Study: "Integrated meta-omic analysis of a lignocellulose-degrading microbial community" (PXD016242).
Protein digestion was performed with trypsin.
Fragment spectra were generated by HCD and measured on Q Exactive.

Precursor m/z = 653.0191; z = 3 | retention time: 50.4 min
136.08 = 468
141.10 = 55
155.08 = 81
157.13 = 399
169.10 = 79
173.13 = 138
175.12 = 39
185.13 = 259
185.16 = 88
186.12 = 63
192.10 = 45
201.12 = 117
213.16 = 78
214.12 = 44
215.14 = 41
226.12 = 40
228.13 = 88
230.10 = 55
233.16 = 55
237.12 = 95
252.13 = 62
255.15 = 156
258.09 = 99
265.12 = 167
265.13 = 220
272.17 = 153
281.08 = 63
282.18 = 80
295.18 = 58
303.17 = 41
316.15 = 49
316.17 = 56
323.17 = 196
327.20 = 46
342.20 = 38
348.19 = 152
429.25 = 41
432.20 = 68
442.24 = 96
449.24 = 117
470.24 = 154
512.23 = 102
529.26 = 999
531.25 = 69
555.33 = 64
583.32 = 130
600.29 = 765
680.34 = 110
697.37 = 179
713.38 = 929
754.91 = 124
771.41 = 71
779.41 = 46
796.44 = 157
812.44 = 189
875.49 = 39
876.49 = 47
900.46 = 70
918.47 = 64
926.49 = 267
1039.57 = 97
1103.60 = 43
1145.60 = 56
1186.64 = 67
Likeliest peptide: AIYTPGPAFLNVLAPC[Carbamidomethyl]PR
Certainty: high
Competing matches: -
Mods: carbamidomethylation on C16
Theoretical neutral mass: 1956.0291 Da
Error: +3.2 ppm
Share of listed intensity explained: 84%
Bonds covered: 13 of 17
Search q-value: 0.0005
Species: Acetivibrio thermocellus
Neutral mass: 1956.035 Da
Peak identities:
- y1, 175.12
- y2, 272.17
- y3, 432.20
- y4, 529.26
- y4 2+, 265.13
- y5, 600.29
- y6, 713.38
- y7, 812.44
- y8, 926.49
- y9, 1039.57
- y10, 1186.64
- y14 2+, 754.91
- b2, 185.13
- b3, 348.19
- b4, 449.24
- b8, 771.41
- b9, 918.47
- b11, 1145.60
- y2-NH3, 255.15
- y4-NH3, 512.23
- b9-H2O, 900.46
- a2, 157.13
- int. PA-CO, 141.10
- int. PG, 155.08
- int. PA, 169.10
- int. VL-CO, 185.16
- int. NV-CO, 186.12
- int. VL, 213.16
- int. NV, 214.12
- int. GPA, 226.12
- int. LN, 228.13
- int. PC[Carbamidomethyl]-CO, 230.10
- int. YT-CO, 237.12
- int. PGP, 252.13
- int. PC[Carbamidomethyl], 258.09
- int. YT, 265.12
- int. LAP, 282.18
- int. PAF, 316.17
- int. PGPA, 323.17
- int. LNV, 327.20
- int. PAFL, 429.25
- int. PGPAF, 470.24
- int. PGPAFL, 583.32
- Y immonium, 136.08